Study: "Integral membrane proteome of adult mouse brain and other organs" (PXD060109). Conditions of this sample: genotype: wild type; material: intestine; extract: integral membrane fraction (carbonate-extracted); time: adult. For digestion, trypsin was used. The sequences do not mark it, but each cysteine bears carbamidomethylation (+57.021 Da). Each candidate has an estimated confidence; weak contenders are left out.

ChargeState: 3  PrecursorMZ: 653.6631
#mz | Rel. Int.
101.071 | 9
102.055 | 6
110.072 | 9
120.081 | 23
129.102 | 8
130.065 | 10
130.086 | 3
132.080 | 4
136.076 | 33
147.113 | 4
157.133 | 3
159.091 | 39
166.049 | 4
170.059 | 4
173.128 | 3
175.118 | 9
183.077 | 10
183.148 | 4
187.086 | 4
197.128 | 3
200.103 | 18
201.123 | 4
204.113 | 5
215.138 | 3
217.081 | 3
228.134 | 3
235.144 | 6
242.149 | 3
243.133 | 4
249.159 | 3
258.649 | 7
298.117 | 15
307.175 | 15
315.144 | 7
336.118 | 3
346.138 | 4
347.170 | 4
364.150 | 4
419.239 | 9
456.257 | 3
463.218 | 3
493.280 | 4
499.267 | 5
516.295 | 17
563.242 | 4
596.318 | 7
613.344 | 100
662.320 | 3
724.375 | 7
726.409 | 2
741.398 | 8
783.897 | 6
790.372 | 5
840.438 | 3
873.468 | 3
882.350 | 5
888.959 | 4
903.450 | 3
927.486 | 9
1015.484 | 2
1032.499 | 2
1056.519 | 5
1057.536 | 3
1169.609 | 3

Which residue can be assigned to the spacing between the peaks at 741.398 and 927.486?
The gap comes to 186.088. The residue that fits is tryptophan (W), residue mass 186.079.

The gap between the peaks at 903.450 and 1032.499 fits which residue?
Observed 129.049, residue mass 129.043, matched to glutamate (E).

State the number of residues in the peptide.
Peptide length = 16 residues.

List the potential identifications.
AQFSEVQLEWQPPPFR, firm

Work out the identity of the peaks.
{"Q immonium": 101.071, "E immonium": 102.055, "F immonium": 120.081, "W immonium": 159.091, "y1": 175.118, "b2-NH3": 183.077, "b2": 200.103, "int LE-CO": 215.138, "int SE": 217.081, "int VQ": 228.134, "int QL": 242.149, "int LE": 243.133, "y4 2+": 258.649, "y5 2+": 307.175, "int WQ": 315.144, "int FSE-H2O": 346.138, "b3": 347.170, "int FSE": 364.150, "y3": 419.239, "int FSEV": 463.218, "y4-NH3": 499.267, "y4": 516.295, "b5": 563.242, "y5-NH3": 596.318, "y5": 613.344, "b6": 662.320, "y6-NH3": 724.375, "y6": 741.398, "b7": 790.372, "b8": 903.450, "y7": 927.486, "b9-NH3": 1015.484, "b9": 1032.499, "y8": 1056.519, "y9": 1169.609}